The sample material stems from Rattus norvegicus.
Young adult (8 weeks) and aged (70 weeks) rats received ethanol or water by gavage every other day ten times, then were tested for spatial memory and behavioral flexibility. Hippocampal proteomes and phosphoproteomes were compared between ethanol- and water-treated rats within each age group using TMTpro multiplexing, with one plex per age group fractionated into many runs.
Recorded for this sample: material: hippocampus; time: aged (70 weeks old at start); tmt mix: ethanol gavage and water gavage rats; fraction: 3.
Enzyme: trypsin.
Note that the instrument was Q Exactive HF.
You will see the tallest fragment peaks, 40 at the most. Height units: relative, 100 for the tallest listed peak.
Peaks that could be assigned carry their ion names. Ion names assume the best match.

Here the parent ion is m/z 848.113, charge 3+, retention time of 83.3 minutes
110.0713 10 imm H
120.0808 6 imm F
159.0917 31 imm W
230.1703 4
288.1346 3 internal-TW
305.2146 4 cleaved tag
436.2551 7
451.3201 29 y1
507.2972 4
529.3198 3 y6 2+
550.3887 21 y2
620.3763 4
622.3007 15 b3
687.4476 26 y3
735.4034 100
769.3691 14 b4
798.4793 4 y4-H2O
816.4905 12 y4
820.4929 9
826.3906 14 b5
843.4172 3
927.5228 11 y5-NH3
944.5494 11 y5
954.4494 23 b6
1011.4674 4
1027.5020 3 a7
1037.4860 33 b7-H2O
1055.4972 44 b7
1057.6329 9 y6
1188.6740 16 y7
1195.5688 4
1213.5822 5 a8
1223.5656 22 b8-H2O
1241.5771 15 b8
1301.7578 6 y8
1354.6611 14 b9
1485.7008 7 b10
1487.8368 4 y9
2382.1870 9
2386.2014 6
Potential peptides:
1. [TMTpro]-SDDFGQTWIMIQEHVK[TMTpro] (confidence 99%)
Elemental formula: C102[13C]14H178N24[15N]4O33S
Calculated monoisotopic mass: 2541.3183 Da
Explained intensity: 73%
Bond coverage: 13 of 15
From protein: Sortilin-related receptor (Sorl1, P0DSP1)
Location: 234-249
Neutral mass: 2541.317 Da
Order not shown by the fragments: S1-D3